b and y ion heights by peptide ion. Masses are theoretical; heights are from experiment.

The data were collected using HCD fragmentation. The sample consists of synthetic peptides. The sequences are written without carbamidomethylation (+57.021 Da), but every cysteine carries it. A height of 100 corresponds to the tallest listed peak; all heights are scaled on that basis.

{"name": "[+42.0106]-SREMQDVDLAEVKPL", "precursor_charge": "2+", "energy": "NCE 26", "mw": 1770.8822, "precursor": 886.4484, "mz": [229.155,1415.647,1316.579,594.272,1003.415,558.753,357.250,1187.536,658.793,888.388,1543.742,789.320,820.901,1116.499,502.211,708.327,456.318,769.482,444.698,674.293,983.577,585.361], "intensity": [100,100,83,71,61,58,47,32,28,28,28,26,26,26,17,16,14,11,8,7,6,5], "ion": ["y2","b12","b11","b10^2","b8","b9^2","y3","b10","b11^2","b7","b13","b6","b14^2","b9","b8^2","b12^2","y4","y7","b7^2","b5","y9","y5"]}

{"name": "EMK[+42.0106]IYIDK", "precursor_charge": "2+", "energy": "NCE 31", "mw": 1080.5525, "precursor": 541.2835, "mz": [538.287,262.140,651.371,375.224,821.477,147.113,411.242,431.196,476.762,261.090,544.280,952.517], "intensity": [100,79,56,40,35,28,15,13,4,2,2,1], "ion": ["y4","y2","y5","y3","y6","y1","y6^2","b3","y7^2","b2","b4","y7"]}

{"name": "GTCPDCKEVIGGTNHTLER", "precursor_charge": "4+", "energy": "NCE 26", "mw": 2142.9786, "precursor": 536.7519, "mz": [609.300,662.644,492.746,549.289,538.607,657.296,159.076,464.236,598.823,948.355,518.293,576.949,1047.423,319.107,524.215,655.352,984.486,366.528,474.681,175.119,328.180,417.246,435.725,485.263,727.392,769.395,807.407,385.201,864.920], "intensity": [100,50,47,35,17,12,8,7,7,6,5,5,5,4,4,4,4,3,3,2,2,2,2,2,2,2,2,1,1], "ion": ["y16^3","y17^3","y9^2","y10^2","y14^3","b18^3","b2","y8^2","y11^2","b8","y4","y15^3","b9","b3","b9^2","y5","y9","y10^3","b8^2","y1","y5^2","y3","y7^2","y13^3","y13^2","y6","y14^2","y6^2","y15^2"]}

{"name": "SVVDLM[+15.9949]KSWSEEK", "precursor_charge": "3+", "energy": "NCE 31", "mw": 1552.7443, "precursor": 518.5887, "mz": [684.329,187.108,634.795,577.282,765.341,147.113,276.155,492.230,893.436,520.740,678.309,1040.472,733.863,286.176,405.198,447.222,1153.556], "intensity": [100,47,39,31,17,12,12,10,10,9,6,5,3,2,2,2,1], "ion": ["y11^2","b2","y10^2","y9^2","y6","y1","y2","y4","y7","y8^2","y5","y8","y12^2","b3","y3","y7^2","y9"]}

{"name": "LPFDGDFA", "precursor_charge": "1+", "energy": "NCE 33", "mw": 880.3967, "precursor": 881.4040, "mz": [768.320,211.144,645.288,473.239,358.213,237.123,530.261,671.267,792.356], "intensity": [100,73,55,40,26,22,13,11,9], "ion": ["y7","b2","b6","b4","b3","y2","b5","y6","b7"]}

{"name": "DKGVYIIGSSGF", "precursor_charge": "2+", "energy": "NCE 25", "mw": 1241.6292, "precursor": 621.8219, "mz": [789.451,567.277,676.366,166.086,454.193,223.108,310.140,400.219,1077.557,563.282,843.425,1020.536,933.504,680.361,846.472,397.172,539.282,423.740,244.129,301.151,395.229,467.256], "intensity": [100,98,84,79,73,62,43,38,38,27,24,24,23,20,17,13,10,7,6,3,3,2], "ion": ["b7","y6","b6","y1","y5","y2","y3","b4","b11","b5","y8","b10","b9","y7","b8","y4","b11^2","b8^2","b2","b3","b7^2","b9^2"]}

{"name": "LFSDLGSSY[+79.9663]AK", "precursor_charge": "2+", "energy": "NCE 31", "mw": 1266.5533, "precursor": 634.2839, "mz": [1007.408,692.265,261.160,805.349,920.376,635.244,1154.477,548.212,463.219,461.180,348.192,218.150,147.113,576.303,577.742,403.178], "intensity": [100,78,36,36,21,20,15,14,12,10,6,4,3,3,3,1], "ion": ["y9","y6","b2","y7","y8","y5","y10","y4","b4","y3","b3","y2","y1","b5","y10^2","y7^2"]}

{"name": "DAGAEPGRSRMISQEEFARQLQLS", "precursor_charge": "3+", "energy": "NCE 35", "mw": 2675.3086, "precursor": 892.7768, "mz": [244.093,315.130,187.071,219.134,499.244,857.894,962.542,444.173,793.373,1091.584,106.050,931.429,966.947], "intensity": [100,55,36,27,27,27,27,18,18,18,9,9,9], "ion": ["b3","b4","b2","y2","b10^2","b16^2","y8","b5","b15^2","y9","y1","b17^2","b18^2"]}